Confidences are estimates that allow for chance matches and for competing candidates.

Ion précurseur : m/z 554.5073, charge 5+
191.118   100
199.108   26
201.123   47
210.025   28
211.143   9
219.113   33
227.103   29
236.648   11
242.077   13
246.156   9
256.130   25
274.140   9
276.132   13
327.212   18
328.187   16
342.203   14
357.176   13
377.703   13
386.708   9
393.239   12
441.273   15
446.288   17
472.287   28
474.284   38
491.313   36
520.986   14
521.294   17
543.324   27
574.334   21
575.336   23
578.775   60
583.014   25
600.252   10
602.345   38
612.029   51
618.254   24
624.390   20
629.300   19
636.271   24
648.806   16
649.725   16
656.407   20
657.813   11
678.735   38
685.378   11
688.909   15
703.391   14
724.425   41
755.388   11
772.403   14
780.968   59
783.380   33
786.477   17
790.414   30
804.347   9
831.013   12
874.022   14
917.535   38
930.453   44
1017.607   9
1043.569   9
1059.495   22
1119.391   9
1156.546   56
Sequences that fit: {"AFGSDTGVSLSSVIAEKRGHLLAPLSR": "near certain, 99%"}
Modifications: none; Formula: C121H202N36O38; Calculated mass: 2767.4981 Da; Explained intensity: 47%; Bonds covered: 14 of 26; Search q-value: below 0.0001; Protein match: Mitochondrial RNA binding complex 1 subunit (LtaPh_3327400, A0A640KWS6); Protein's organism: Leishmania tarentolae; Neutral mass: 2767.500 Da
Identified fragments: 191.12 a2+; 201.12 internal SL; 211.14 internal PL; 219.11 b2+; 236.65 y4++; 256.13 internal SSV-H2O; 274.14 internal SSV; 276.13 b3+; 472.29 y4+; 520.99 y14+++; 543.32 y5+; 583.01 y16+++; 612.03 y17+++; 618.25 b7-H2O+; 624.39 y11++; 636.27 b7+; 649.73 y18+++; 656.41 y6+; 678.74 y19+++; 688.91 y12++; 724.43 y13++; 780.97 y14++; 804.35 b9-H2O+; 874.02 y16++; 917.54 y17++; 1017.61 y19++
Probably co-isolated: RIGFQTSLGTPEFFDMSKR, 4+, precursor 555.03. Ions: 327.21 b3+; 474.28 b4+; 602.35 b5+; 703.39 b6+; 783.38 y6+; 930.45 y7+; 1059.50 y8+; 1156.55 y9+

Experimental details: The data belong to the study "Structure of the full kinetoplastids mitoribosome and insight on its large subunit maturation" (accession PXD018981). The study covers Leishmania tarentolae and Trypanosoma cruzi cruzi. The protein sample was treated with trypsin for digestion. Acquisition: HCD on Q Exactive.